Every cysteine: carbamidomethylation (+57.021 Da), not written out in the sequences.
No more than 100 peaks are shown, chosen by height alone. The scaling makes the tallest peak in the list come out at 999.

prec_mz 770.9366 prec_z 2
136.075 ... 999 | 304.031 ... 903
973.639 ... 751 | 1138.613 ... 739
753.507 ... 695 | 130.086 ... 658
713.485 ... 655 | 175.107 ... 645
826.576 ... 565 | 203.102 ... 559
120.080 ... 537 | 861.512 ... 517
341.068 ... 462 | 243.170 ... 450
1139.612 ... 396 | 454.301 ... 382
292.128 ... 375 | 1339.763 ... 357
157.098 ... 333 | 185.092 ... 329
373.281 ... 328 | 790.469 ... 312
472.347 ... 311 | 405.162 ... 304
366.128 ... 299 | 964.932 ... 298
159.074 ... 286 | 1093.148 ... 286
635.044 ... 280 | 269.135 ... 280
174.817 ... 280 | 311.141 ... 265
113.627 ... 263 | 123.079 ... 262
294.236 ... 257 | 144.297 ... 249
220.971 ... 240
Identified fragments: 120.080 immonium F, 130.086 y1-NH3, 136.075 immonium Y, 175.107 a2, 185.092 b2-H2O, 203.102 b2, 243.170 y2-NH3, 366.128 SDY internal, 373.281 y3, 405.162 b4, 454.301 LLQV internal, 472.347 y4, 713.485 y6, 826.576 y7, 973.639 y8
ID: TTSDYFLLQVLLK (very high, 99%)
Modifications: none | Calculated mass: 1539.8548 Da | Cleavages seen: 7 of 12 | Neutral mass: 1539.859 Da

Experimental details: Proteins were subjected to digestion with trypsin. The spectra were recorded on Q Exactive HF.